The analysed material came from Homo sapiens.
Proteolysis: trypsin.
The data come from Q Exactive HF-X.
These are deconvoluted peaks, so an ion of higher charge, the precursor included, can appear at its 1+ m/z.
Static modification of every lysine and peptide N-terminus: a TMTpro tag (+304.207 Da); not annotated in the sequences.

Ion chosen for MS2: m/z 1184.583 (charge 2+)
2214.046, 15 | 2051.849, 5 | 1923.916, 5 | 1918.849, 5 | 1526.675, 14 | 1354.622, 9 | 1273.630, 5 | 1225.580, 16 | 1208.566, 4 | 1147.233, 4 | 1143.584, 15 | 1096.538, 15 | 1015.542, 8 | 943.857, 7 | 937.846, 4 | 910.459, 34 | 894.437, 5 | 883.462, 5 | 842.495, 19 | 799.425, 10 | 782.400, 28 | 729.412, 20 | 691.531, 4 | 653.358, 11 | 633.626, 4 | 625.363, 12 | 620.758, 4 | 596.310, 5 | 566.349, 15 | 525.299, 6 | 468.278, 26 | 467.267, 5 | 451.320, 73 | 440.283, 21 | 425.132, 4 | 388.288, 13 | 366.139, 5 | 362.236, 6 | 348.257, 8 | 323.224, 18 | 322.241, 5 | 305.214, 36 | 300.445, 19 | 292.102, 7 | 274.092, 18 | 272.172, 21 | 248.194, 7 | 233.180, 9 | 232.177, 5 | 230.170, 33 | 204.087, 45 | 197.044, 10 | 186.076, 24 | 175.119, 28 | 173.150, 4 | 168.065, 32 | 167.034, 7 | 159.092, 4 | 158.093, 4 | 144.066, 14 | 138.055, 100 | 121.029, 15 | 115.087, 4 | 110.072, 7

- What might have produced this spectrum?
  YGQEQWEEGDLYDK, high

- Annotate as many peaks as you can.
  * 451.32 = y(1)
* 566.35 = y(2)
* 729.41 = y(3)
* 842.50 = y(4)
* 1143.58 = y(7)
* 468.28 = b(1)
* 525.30 = b(2)
* 653.36 = b(3)
* 782.40 = b(4)
* 910.46 = b(5)
* 1096.54 = b(6)
* 1225.58 = b(7)
* 1354.62 = b(8)
* 1526.68 = b(10)
* 440.28 = a(1)
* 625.36 = a(3)
* 159.09 = imm. W
* 305.21 = whole tag

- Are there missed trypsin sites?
  Count: 0.

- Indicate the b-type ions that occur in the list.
  b1, b2, b3, b4, b5, b6, b7, b8 and b10.

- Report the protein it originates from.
  Titin (TTN, Q8WZ42), residues 1684 to 1697.